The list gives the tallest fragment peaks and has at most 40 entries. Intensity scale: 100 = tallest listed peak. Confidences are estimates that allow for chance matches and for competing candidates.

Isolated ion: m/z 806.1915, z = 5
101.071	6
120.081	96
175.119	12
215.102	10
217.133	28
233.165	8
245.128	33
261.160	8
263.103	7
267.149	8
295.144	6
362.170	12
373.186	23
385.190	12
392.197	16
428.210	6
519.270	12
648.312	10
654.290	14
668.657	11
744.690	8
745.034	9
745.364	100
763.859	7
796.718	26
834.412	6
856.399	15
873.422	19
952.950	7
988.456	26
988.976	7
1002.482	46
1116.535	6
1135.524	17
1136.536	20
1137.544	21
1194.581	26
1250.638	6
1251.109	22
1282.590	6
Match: LFVTHGGMNSVMEAVHHGVPMVGIPFFFDQPENMVR (confidence 0.90)
Modified residues: none; Molecular formula: C182H272N48O48S4; Share of listed intensity explained: 94%; Source protein: UDP-glucuronosyltransferase 3A2 (Ugt3a2, Q8JZZ0); Protein positions: 365-400; Taxon: Mus musculus; Measured neutral mass: 4025.921 Da; Residues the ladder does not order: L1-F2, V3-G18, P20-M21, V22-G23, P25-F26, N33-V35
Fragment assignments: [(745.364, "y6"), (120.081, "imm(F)"), (1002.482, "b19^2"), (245.128, "internal PF"), (217.133, "internal PF-CO"), (796.718, "b23^3"), (988.456, "y8"), (1194.581, "b23^2"), (373.186, "y6^2"), (1251.109, "b24^2"), (1137.544, "y9 13C2"), (1136.536, "y9 13C"), (873.422, "y7"), (1135.524, "y9"), (392.197, "internal PFF"), (856.399, "y7-NH3"), (654.290, "internal PFFFD"), (175.119, "y1"), (519.270, "y4"), (385.190, "internal GVPM"), (668.657, "b19^3"), (648.312, "y5"), (233.165, "a2"), (744.690, "b21^3"), (267.149, "internal FF-CO"), (261.160, "b2"), (763.859, "y12^2"), (263.103, "internal FD"), (952.950, "b18^2"), (834.412, "b24^3"), (101.071, "imm(Q)"), (295.144, "internal FF"), (428.210, "y7-H2O^2"), (1282.590, "y10"), (1116.535, "b21^2")]

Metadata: organism=Mus musculus. Conditions of this sample: genotype: wild type; material: kidney; extract: integral membrane fraction (carbonate-extracted); time: adult. The digest was prepared with trypsin.